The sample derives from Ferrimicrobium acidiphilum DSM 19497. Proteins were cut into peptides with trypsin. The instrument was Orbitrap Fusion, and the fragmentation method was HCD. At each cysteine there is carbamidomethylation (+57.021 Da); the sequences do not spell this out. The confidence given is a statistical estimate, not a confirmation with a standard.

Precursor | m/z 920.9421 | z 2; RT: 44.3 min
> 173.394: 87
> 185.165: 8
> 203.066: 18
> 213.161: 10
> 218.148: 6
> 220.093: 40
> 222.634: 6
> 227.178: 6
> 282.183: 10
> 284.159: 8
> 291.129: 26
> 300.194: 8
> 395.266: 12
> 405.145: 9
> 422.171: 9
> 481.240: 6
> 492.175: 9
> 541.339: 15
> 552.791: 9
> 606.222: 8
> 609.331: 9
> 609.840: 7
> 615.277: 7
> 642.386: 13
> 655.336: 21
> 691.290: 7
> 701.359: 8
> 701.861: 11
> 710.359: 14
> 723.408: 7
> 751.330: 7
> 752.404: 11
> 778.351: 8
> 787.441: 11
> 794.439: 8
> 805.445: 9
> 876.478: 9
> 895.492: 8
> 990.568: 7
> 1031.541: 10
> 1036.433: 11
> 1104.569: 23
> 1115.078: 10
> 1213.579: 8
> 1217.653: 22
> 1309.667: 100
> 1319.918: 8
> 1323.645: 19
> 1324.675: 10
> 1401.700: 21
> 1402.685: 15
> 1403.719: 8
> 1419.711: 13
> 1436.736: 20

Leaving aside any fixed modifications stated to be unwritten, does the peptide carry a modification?
No.

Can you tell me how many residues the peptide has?
It has 17 residues.

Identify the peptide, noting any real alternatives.
- VISLQTYANNIDSMASN, probability 99%

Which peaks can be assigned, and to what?
y2 220.09, y3 291.13, b10 1104.57, b11 1217.65, b13-H2O 1401.70, y2-NH3 203.07, b5 541.34, b13-NH3 1402.69, b6 642.39, b13 1419.71, b4-H2O 395.27, y10 1036.43, b7-H2O 787.44, b2 213.16, b3-H2O 282.18, y5-NH3 492.18, b7 805.45, y4 422.17, b8 876.48, y4-NH3 405.15, y6-H2O 606.22, a2 185.17, b3 300.19